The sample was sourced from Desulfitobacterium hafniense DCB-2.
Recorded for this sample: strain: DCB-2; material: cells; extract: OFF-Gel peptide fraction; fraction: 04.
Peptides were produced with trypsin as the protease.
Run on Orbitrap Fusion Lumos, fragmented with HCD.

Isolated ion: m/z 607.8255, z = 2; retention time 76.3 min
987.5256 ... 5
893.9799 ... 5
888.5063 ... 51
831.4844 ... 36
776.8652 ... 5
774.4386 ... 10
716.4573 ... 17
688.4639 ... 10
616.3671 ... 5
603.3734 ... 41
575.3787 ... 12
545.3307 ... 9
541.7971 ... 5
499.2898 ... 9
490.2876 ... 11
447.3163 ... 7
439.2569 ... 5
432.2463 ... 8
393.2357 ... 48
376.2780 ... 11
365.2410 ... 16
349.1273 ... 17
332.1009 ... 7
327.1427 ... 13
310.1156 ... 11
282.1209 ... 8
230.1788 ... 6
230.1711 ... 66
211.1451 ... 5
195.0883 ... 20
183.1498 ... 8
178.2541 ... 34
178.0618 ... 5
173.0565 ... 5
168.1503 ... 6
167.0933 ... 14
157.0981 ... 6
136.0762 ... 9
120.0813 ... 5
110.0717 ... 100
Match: [+229.1629]-YPLIDGHGN
Probability: 99%
Mods: a TMT 6/10/11-plex tag on the N-terminus
Calculated mass: 1213.6294 Da
Precursor mass error: +5.8 ppm
Matched intensity: 75%
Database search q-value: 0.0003
Organism: Desulfitobacterium hafniense
Measured neutral mass: 1213.636 Da
Cleavage: one end was not made by the enzyme
Residues the ladder does not order: H7-G8
Labelled peaks: 110.0717 [Imm-H], 230.1711 [tag ion], 888.5063 [b6], 393.2357 [b1], 603.3734 [b3], 831.4844 [b5], 195.0883 [int(GH)], 716.4573 [b4], 365.2410 [a1], 167.0933 [int(GH-CO)], 327.1427 [y3], 575.3787 [a3], 490.2876 [b2], 310.1156 [y3-NH3], 688.4639 [a4], 136.0762 [Imm-Y], 183.1498 [int(PL-CO)], 541.7971 [b8 2+], 211.1451 [int(PL)], 439.2569 [int(PLID)], 173.0565 [y2-NH3]